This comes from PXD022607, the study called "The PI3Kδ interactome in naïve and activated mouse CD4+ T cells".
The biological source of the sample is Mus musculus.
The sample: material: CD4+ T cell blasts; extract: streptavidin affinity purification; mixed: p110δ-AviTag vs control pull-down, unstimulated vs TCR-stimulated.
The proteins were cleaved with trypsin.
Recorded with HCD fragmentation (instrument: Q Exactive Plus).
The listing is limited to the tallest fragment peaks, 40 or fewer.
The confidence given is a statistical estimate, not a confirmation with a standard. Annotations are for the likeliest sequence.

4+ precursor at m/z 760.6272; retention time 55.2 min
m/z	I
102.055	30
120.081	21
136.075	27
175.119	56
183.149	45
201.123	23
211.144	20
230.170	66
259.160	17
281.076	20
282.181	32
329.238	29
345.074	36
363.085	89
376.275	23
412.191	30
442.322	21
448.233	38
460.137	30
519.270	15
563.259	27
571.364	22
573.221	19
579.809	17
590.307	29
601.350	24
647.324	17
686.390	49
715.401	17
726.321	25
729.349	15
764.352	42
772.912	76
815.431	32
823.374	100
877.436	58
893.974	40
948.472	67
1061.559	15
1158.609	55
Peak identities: 175.12 y1 +R, 448.23 y3 +C(cam)I, 563.26 y4 +D, 726.32 y5 +Y, 823.37 y6 +P, 412.19 y6^2, 329.24 b1 +(tmt)-V, 442.32 b2 +L, 571.36 b3 +E, 686.39 b4 +D, 815.43 b5 +E, 715.40 b9^2, 772.91 b10^2 +D, 893.97 b12^2 +IE, 201.12 LS internal, 601.35 GAK(tmt)D internal, 102.06 E immonium, 136.08 Y immonium, 230.17 cleaved tag
Assignment: (tmt)-VLEDEEGAK(tmt)DIELSDDPYDC(cam)IR
Assignment confidence: 0.99
Not ruled out: -
Modifications: a TMT 6/10/11-plex tag on the N-terminus, a TMT 6/10/11-plex tag on K9 and carbamidomethylation on C20
Chemical formula: C124[13C]8H209N29[15N]2O48S
Monoisotopic mass: 3038.4796 Da
Precursor mass error: +0.0 ppm
Taxon: Mus musculus
Residues the ladder does not order: E6-K9, I11-E12, L13-D16, C20-I21